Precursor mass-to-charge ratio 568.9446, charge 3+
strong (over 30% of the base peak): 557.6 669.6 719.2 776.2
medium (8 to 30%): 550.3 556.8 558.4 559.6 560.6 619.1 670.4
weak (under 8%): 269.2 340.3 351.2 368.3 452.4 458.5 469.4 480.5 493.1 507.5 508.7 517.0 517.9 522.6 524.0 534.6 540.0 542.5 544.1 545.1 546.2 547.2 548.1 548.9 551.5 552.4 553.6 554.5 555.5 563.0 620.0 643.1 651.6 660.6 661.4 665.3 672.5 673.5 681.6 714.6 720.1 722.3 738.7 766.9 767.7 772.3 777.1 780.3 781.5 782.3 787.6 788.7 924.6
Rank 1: GPNVTTGYKDNPEANK [99%]
Modified residues: none; Molecular formula: C72H113N21O27; Mass error: +0.3 ppm; Matched intensity: 54%; Bond coverage: 9 of 15; Precursor neutral mass: 1703.812 Da; Residues whose order the peaks leave open: T6-G7, N11-K16
Peak assignments: {"269.2": "b3", "368.3": "b4", "458.5": "y8²⁺", "469.4": "b5", "540.0": "y9²⁺", "550.3": "y15³⁺", "559.6": "y10-H2O²⁺", "619.1": "y11²⁺", "669.6": "y12²⁺", "672.5": "y6", "673.5": "y6 M+1", "719.2": "y13²⁺", "776.2": "y14²⁺", "787.6": "y7", "788.7": "y7 M+1"}

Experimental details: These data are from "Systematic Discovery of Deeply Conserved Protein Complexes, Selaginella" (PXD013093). This one is from Selaginella moellendorffii. Co-fractionation mass spectrometry of a native protein extract from the spike moss Selaginella moellendorffii to discover conserved protein complexes. One extract from green tissue was separated by size exclusion chromatography and by a triple-column ion exchange series, and each fraction was analysed by LC-MS/MS. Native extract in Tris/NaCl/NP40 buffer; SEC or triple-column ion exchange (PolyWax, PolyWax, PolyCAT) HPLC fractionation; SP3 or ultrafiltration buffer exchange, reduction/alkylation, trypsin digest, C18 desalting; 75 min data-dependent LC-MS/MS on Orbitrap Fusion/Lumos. Conditions of this sample: run type: fraction series; material: green tissue; extract: native protein extract, size exclusion chromatography; fraction: SEC fraction 26. Protein digestion was performed with trypsin. Data acquired on Orbitrap Fusion Lumos. Fragments were measured at unit resolution, so match them within 0.5 m/z.